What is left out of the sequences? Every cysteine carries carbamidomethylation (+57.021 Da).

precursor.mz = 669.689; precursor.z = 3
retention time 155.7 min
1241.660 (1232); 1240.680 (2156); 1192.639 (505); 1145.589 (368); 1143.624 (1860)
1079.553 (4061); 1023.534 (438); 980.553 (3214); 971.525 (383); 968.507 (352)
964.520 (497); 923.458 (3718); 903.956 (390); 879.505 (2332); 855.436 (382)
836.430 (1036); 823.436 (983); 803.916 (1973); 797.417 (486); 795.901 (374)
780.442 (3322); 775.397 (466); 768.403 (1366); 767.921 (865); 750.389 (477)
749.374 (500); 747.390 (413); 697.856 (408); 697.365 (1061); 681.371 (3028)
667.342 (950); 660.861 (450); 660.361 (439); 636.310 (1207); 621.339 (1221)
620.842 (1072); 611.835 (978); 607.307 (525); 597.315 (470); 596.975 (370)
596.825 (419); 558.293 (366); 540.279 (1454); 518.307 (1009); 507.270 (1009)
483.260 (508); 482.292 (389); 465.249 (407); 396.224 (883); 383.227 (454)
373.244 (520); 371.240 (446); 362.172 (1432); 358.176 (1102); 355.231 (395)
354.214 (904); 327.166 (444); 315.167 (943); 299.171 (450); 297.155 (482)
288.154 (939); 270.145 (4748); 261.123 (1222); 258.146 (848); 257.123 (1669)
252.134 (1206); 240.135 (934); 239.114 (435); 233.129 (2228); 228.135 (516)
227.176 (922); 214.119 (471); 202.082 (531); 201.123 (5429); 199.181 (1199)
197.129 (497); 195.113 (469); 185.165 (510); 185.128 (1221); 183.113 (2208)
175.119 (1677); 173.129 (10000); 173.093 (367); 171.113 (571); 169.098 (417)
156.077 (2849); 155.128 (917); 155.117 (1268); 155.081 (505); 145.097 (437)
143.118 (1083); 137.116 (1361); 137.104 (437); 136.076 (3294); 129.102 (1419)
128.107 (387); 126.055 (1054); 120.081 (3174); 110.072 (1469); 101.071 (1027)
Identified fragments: immonium H = 110.072, internal-LG-CO = 143.118, y1 = 156.077, internal-LG = 171.113, a2 = 173.129, b2-H2O = 183.113, b2 = 201.123, internal-NS = 202.082, internal-VN = 214.119, internal-LGG = 228.135, y2-H2O = 239.114, internal-SLG-H2O = 240.135, y2 = 257.123, internal-SLG = 258.146, b3-H2O = 270.145, b3 = 288.154, internal-NSL-H2O = 297.155, internal-NSL = 315.167, internal-GVNS = 358.176, b4-H2O = 383.227, y4 = 507.270, y10++ = 540.279, y11++ = 596.825, y5 = 636.310, y13++ = 697.365, y15++ = 775.397, b9-H2O = 797.417, y16++ = 803.916, y7 = 836.430, y18++ = 903.956, y8 = 923.458, b11-NH3 = 968.507, y10 = 1079.553, y11 = 1192.639, b14-NH3 = 1241.660
Proposed peptides:
  LSSLGGVNSLGVSSLEHITH	very strong
Modified residues: none | Intensity explained: 47% | Backbone bonds with an ion: 13 of 19 | Protein match: Peroxisomal ATPase PEX1 (PEX1, O43933) | Position in protein: 553-572 | Protein's organism: Homo sapiens | Observed mass: 2006.045 Da

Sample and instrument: Species: Homo sapiens. The sample: material: formalin-fixed paraffin-embedded tumor tissue; clinical group: diffuse large B-cell lymphoma; mixed: patient tumor and super-SILAC cell line standard; extract: tryptic peptides, strong anion exchange fractionation. Fragmentation was done with HCD.